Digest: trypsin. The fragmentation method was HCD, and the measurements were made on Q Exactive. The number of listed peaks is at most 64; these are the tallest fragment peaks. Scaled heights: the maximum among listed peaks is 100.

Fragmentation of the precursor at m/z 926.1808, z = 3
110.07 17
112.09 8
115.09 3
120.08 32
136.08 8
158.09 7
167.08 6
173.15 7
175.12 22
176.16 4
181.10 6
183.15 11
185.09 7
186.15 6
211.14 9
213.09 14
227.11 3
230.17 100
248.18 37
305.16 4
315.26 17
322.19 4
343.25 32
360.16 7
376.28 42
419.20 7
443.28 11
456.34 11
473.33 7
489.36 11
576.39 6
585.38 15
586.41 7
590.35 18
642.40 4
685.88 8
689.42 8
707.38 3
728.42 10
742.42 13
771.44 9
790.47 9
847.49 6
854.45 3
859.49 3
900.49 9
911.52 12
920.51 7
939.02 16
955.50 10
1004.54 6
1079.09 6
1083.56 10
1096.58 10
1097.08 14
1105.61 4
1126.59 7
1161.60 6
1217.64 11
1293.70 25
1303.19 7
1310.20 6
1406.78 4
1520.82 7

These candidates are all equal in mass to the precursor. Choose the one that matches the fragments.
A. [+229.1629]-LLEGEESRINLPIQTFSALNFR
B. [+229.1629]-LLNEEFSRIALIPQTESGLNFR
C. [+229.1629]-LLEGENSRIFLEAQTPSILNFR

The answer is A. b and y ions matched in the spectrum: 23 for A, 5 for B and 9 for C.

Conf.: very strong, 99%
Annotation:
175.12: y(1)
322.19: y(2)
707.38: y(6)
854.45: y(7)
955.50: y(8)
1083.56: y(9)
1293.70: y(11)
1406.78: y(12)
1520.82: y(13)
939.02: y(16)^2
1096.58: y(19)^2
1217.64: y(21)^2
343.25: b(1)
456.34: b(2)
585.38: b(3)
642.40: b(4)
771.44: b(5)
900.49: b(6)
685.88: b(10)^2
742.42: b(11)^2
847.49: b(13)^2
911.52: b(14)^2
1079.09: b(17)^2
158.09: y(1)-NH3
305.16: y(2)-NH3
419.20: y(3)-NH3
1126.59: b(8)-NH3
1105.61: b(18)-H2O^2
315.26: a(1)
920.51: parent-NH3^3
183.15: internal LP-CO
211.14: internal LP
112.09: Imm-R-NH3
120.08: Imm-F
230.17: intact tag
1097.08: y(19)^2 13C